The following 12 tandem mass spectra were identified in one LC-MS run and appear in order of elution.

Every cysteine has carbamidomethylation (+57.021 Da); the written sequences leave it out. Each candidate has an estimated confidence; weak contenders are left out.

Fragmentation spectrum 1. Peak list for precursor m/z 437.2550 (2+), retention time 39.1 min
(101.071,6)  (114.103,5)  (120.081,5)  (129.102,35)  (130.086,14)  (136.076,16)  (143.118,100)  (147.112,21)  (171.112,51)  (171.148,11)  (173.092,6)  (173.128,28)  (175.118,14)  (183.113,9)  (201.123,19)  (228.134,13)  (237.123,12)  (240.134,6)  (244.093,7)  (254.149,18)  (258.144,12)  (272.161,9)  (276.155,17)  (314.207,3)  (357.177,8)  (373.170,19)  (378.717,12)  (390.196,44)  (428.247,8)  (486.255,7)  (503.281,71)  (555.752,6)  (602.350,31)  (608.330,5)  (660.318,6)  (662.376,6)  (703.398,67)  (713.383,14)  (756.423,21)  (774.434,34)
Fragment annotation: y1 at 147.112, y2 at 276.155, y3 at 390.196, y4 at 503.281, y5 at 602.350, y6 at 703.398, y7 at 774.434, b2 at 171.112, b3 at 272.161, y1-H2O at 129.102, y1-NH3 at 130.086, y2-H2O at 258.144, y3-NH3 at 373.170, y4-NH3 at 486.255, y7-H2O at 756.423, y7-H2O++ at 378.717, b3-H2O at 254.149, a2 at 143.118, p-H2O++ at 428.247, AT internal at 173.092, TV-CO internal at 173.128, TV-H2O internal at 183.113, TV internal at 201.123, LN internal at 228.134, NE internal at 244.093, TVL internal at 314.207, LNE internal at 357.177
Candidates, best first:
1) VATVLNEK [0.99]
Monoisotopic mass: 872.4967 Da

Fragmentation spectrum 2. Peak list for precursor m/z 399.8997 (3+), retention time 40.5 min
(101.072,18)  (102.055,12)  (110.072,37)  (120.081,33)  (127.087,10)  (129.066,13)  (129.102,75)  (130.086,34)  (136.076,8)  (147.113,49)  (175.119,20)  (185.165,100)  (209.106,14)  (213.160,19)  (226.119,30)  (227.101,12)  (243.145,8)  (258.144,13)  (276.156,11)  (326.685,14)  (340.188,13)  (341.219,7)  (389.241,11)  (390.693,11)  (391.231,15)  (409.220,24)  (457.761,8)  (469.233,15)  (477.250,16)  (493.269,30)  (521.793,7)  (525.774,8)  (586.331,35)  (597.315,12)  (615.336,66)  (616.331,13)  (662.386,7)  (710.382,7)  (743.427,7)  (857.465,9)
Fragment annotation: y1 at 147.113, y2 at 276.156, y3 at 389.241, y5 at 615.336, y6 at 743.427, y9++ at 493.269, b2 at 213.160, b4 at 341.219, y1-H2O at 129.102, y1-NH3 at 130.086, y2-H2O at 258.144, a2 at 185.165, GA-CO internal at 101.072, GA internal at 129.066, PE internal at 227.101, NK internal at 243.145, PEL internal at 340.188, PELE internal at 469.233, Imm-E at 102.055
Candidates, best first:
1) LVGANKPELEK [0.99]
Monoisotopic mass: 1196.6765 Da

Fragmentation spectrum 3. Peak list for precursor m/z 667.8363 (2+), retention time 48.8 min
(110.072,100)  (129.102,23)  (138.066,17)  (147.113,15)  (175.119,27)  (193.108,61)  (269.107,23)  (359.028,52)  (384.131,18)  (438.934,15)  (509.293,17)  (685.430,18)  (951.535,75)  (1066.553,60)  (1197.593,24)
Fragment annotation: y1 at 175.119, y6 at 685.430, y8 at 951.535, y9 at 1066.553, y10 at 1197.593, b2 at 269.107, b3 at 384.131, Imm-H at 110.072
Candidates, best first:
1) HMDHENIVAIR [0.99]
Monoisotopic mass: 1333.6561 Da

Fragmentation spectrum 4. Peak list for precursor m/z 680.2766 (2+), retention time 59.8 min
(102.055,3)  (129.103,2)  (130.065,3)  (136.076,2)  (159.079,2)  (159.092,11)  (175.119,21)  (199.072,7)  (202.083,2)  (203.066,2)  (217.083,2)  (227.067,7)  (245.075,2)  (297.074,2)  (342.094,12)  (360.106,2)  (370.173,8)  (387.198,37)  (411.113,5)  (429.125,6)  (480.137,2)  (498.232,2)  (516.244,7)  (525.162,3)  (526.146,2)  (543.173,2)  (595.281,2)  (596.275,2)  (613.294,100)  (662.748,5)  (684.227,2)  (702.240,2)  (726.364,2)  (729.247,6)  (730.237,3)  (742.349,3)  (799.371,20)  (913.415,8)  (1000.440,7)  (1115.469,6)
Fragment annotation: y1 at 175.119, y3 at 387.198, y4 at 516.244, y5 at 613.294, y6 at 799.371, y7 at 913.415, y8 at 1000.440, y9 at 1115.469, b2 at 245.075, b3 at 360.106, y3-NH3 at 370.173, y4-H2O at 498.232, y5-H2O at 595.281, y5-NH3 at 596.275, b2-H2O at 227.067, b3-H2O at 342.094, b4-H2O at 429.125, b5-H2O at 543.173, b6-H2O at 729.247, b6-NH3 at 730.237, a1 at 102.055, a2 at 217.083, SN internal at 202.083, DS internal at 203.066, Imm-W at 159.092
Candidates, best first:
1) EDDSNWPEPDR [0.99]
Monoisotopic mass: 1358.5375 Da

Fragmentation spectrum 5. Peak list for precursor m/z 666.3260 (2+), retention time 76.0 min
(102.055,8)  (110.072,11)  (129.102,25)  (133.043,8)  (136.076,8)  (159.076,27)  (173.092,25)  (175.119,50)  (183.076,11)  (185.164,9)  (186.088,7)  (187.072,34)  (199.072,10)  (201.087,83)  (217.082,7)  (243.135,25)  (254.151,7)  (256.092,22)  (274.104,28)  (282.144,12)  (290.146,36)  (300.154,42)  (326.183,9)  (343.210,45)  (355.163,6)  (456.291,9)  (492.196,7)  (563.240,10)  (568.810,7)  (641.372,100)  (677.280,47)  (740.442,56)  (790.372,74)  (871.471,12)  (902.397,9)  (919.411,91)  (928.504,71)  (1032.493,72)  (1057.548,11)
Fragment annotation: y1 at 175.119, y2 at 290.146, y4 at 492.196, y5 at 563.240, y6 at 677.280, y7 at 790.372, y8 at 919.411, y9 at 1032.493, b2 at 201.087, b3 at 300.154, y8-NH3 at 902.397, b2-H2O at 183.076, b3-H2O at 282.144, a1 at 102.055, a2 at 173.092, AS internal at 159.076, NA internal at 186.088, LE internal at 243.135, ASD-H2O internal at 256.092, ASD internal at 274.104
Candidates, best first:
1) EAVLELNASDDR [0.99]
Monoisotopic mass: 1330.6365 Da

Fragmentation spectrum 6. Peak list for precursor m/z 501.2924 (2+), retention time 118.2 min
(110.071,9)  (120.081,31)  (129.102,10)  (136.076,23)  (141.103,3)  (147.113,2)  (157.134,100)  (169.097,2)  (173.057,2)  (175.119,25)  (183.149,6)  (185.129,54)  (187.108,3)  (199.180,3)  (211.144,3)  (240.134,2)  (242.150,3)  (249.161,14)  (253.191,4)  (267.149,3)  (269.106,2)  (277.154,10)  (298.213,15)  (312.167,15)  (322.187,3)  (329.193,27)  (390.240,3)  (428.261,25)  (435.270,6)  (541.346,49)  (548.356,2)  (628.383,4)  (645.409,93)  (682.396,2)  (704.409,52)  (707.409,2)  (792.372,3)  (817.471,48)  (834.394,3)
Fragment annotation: y1 at 175.119, y2 at 322.187, y3 at 435.270, y4 at 548.356, y5 at 645.409, b2 at 185.129, b3 at 242.150, y5-NH3 at 628.383, a2 at 157.134, GD internal at 173.057, PI-CO internal at 183.149, PI internal at 211.144, Imm-F at 120.081
Candidates, best first:
1) AIGDPILFR [0.99]
Monoisotopic mass: 1000.5706 Da
Further peaks fit a co-eluting peptide: ALLYLVPGR (2+, m/z 501.31): b3 at 298.213, y3 at 329.193, y4 at 428.261, y5 at 541.346, y6 at 704.409

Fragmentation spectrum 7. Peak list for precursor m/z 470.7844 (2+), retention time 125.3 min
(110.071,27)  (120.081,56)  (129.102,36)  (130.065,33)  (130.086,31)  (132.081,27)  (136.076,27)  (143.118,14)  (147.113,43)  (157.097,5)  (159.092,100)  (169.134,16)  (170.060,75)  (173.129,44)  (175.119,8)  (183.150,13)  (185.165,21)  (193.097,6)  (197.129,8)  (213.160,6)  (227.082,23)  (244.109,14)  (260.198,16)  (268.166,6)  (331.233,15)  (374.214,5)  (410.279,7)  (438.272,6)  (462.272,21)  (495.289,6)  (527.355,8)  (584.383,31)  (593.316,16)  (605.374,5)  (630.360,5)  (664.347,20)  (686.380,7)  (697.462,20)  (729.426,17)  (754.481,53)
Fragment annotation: y1 at 147.113, y2 at 260.198, y3 at 331.233, y5 at 527.355, y6 at 584.383, y7 at 697.462, y8 at 754.481, b2 at 244.109, y1-H2O at 129.102, y1-NH3 at 130.086, p-NH3++ at 462.272, LGP internal at 268.166, Imm-W at 159.092
Candidates, best first:
1) WGLGPVALK [0.99]
Monoisotopic mass: 939.5542 Da

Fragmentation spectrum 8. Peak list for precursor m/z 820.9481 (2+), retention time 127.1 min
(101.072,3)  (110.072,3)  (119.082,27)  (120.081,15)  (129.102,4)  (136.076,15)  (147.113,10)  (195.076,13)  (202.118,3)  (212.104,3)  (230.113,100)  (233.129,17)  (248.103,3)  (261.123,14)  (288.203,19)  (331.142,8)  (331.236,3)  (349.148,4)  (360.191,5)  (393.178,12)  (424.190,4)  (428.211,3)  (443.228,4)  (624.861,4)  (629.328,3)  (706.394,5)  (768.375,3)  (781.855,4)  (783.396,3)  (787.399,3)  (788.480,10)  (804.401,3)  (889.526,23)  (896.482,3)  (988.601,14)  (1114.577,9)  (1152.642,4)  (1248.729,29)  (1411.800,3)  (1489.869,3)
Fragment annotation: y1 at 147.113, y3 at 331.236, y8 at 788.480, y9 at 889.526, y10 at 988.601, y12 at 1248.729, y12++ at 624.861, y13 at 1411.800, y13++ at 706.394, b2 at 230.113, b3 at 393.178, y1-H2O at 129.102, b2-H2O at 212.104, a2 at 202.118, YP-CO internal at 233.129, YP internal at 261.123, PYV internal at 360.191, Imm-Q at 101.072, Imm-Y at 136.076
Candidates, best first:
1) TQYPYVTGSSIIALK [0.99]
Monoisotopic mass: 1639.8821 Da

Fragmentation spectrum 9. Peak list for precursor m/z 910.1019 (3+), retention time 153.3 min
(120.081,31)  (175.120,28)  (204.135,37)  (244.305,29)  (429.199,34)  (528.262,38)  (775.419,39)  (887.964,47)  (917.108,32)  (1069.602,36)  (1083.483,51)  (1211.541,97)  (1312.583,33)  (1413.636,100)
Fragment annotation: y1 at 175.120, y9 at 1083.483, y11 at 1211.541, y12 at 1312.583, y13 at 1413.636, b4 at 429.199, b5 at 528.262, Imm-F at 120.081
Candidates, best first:
1) VAEEVIFGQENVTTGASNDFMQVSR [0.90]
Monoisotopic mass: 2727.2810 Da

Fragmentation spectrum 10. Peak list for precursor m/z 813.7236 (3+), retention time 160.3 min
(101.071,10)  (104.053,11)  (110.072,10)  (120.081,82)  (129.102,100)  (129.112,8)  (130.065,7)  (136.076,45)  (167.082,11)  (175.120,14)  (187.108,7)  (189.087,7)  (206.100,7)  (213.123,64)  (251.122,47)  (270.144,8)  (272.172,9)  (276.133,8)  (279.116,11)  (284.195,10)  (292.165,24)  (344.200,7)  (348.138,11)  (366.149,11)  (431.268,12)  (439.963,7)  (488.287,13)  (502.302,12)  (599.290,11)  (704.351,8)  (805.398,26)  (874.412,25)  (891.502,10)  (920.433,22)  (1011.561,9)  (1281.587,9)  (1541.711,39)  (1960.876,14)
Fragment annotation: y1 at 175.120, y4 at 502.302, y6 at 704.351, y7 at 805.398, y8 at 920.433, y11 at 1281.587, y13 at 1541.711, b2 at 279.116, b3 at 366.149, b3-H2O at 348.138, a2 at 251.122, SV internal at 187.108, TS internal at 189.087, YK internal at 292.165, Imm-M at 104.053, Imm-F at 120.081, Imm-R at 129.112, Imm-Y at 136.076
Candidates, best first:
1) MFSVAAYKPYFDVDTSDVVER [0.90]
Monoisotopic mass: 2438.1464 Da

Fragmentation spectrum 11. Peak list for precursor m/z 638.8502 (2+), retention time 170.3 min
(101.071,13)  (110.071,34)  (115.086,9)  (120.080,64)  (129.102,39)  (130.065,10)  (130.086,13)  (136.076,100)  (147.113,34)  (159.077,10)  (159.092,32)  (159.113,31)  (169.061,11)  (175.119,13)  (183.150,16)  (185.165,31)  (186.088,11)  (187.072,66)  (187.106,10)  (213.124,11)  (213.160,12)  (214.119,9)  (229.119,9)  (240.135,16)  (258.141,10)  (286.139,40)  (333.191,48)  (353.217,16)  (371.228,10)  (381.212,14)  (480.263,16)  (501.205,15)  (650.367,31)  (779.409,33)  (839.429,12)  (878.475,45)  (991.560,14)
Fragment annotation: y1 at 147.113, y2 at 333.191, y3 at 480.263, y5 at 650.367, y6 at 779.409, y7 at 878.475, y8 at 991.560, b2 at 187.072, b3 at 286.139, y1-H2O at 129.102, y1-NH3 at 130.086, b2-H2O at 169.061, b4-H2O at 381.212, a2 at 159.077, a3 at 258.141, VL-CO internal at 185.165, VL internal at 213.160, VE internal at 229.119, Imm-F at 120.080, Imm-W at 159.092
Candidates, best first:
1) EGVLVEGLFWK [0.99]
Monoisotopic mass: 1275.6863 Da

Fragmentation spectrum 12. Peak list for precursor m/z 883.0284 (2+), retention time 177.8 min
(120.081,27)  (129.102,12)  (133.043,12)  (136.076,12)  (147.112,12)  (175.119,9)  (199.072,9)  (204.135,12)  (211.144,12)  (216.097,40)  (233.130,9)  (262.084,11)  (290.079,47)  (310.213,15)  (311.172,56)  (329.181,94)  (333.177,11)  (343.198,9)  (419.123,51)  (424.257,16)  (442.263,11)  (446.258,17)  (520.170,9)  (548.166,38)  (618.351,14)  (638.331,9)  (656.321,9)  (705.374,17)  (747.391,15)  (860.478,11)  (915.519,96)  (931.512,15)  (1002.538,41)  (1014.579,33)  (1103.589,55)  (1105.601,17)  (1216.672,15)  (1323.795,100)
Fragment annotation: y1 at 147.112, y6 at 705.374, y8 at 915.519, y9 at 1014.579, y12 at 1323.795, b2 at 216.097, b3 at 329.181, b4 at 442.263, y1-H2O at 129.102, b2-NH3 at 199.072, b3-H2O at 311.172, b4-H2O at 424.257, LP internal at 211.144, PLV internal at 310.213, PINTET internal at 656.321
Candidates, best first:
1) QSLLPLVVPINTETLK [0.90]
Monoisotopic mass: 1764.0397 Da

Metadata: The protease here was trypsin. The experiment used Q Exactive as its mass spectrometer.